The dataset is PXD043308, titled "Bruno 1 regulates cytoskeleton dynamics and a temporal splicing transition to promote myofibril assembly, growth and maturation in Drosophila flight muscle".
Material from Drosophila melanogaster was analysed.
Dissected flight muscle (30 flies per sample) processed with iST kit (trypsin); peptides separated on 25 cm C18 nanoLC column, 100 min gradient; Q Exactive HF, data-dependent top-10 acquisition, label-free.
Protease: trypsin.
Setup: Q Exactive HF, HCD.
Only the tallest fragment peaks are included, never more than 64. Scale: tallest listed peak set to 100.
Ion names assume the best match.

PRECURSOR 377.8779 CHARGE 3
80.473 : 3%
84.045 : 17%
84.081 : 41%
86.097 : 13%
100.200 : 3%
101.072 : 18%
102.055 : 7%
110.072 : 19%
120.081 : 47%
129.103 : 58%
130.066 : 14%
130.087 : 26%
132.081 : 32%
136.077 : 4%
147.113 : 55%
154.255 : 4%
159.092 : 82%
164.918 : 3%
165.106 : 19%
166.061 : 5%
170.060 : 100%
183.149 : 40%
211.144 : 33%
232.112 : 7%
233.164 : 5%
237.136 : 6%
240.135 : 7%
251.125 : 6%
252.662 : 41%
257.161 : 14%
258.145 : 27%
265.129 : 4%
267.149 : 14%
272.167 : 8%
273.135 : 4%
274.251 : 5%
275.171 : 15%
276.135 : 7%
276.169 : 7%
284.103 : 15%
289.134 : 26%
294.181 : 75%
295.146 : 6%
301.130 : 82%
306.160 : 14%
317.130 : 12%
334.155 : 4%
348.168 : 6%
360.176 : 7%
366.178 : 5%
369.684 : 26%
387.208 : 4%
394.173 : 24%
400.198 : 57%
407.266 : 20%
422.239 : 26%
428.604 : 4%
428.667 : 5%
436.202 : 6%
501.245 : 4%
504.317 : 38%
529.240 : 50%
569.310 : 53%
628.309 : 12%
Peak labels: {"y1 +K": 147.113, "y2 +F": 294.181, "y3 +I": 407.266, "y4 +P": 504.317, "y4^2": 252.662, "b2 +YH": 301.130, "b3 +V": 400.198, "b4 +E": 529.240, "b5 +V": 628.309, "y1-H2O": 129.103, "y1-NH3": 130.087, "y2-H2O": 276.169, "a2": 273.135, "a4": 501.245, "int(HVE-H2O)": 348.168, "int(HVE)": 366.178, "immonium E-H2O": 84.045, "immonium K-NH3": 84.081, "immonium L/I": 86.097, "immonium E": 102.055, "immonium H": 110.072, "immonium F": 120.081, "immonium Y": 136.077}
Best candidate: YHVEVPIFK, 99%
Theoretical neutral mass: 1130.6124 Da
Explained intensity: 49%
Cleavages seen: 7 of 8
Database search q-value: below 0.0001
From protein: LD27203p (Vajk4, Q7K0W4)
Residues: 303-311
Precursor neutral mass: 1130.612 Da